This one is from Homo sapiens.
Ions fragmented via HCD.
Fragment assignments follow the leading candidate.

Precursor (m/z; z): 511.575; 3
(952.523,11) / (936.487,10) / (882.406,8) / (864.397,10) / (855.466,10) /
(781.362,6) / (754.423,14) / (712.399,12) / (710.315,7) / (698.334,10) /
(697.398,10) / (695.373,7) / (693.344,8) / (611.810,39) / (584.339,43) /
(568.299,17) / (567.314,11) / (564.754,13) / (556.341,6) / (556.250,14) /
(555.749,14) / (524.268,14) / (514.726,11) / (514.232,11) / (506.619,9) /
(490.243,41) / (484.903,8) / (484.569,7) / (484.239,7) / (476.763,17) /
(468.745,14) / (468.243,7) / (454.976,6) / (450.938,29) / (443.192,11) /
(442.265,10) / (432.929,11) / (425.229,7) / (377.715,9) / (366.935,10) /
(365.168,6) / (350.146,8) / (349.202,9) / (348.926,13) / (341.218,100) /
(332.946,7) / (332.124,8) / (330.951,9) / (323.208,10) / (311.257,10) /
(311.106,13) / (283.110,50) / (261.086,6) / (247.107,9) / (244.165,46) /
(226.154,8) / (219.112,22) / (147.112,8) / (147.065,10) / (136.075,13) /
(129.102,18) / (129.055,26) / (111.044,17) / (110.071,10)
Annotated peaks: y1 = 147.112; y2 = 244.165; y3 = 341.218; y4 = 442.265; y6 = 584.339; y7 = 712.399; y8 2+ = 425.229; y9 = 936.487; y9 2+ = 468.745; y11 2+ = 568.299; y12 2+ = 611.810; y13 2+ = 693.344; b2 = 311.106; y1-H2O = 129.102; y2-H2O = 226.154; y3-H2O = 323.208; y6-NH3 = 567.314; y7-NH3 = 695.373; y10-NH3 2+ = 524.268; b2-CH4SO = 247.107; a2 = 283.110; parent-CH4SO 3+ = 490.243; immonium H = 110.071; immonium Y = 136.075
Possible peptides:
  M(ox)YSAQSHQAATPPK | very high
Modifications: oxidation on M1 | Protein: G-protein coupled receptor family C group 5 member C (GPRC5C, Q9NQ84) | Protein positions: 413-426 | Neutral mass: 1531.703 Da | Stretches of unproven order: A4-Q5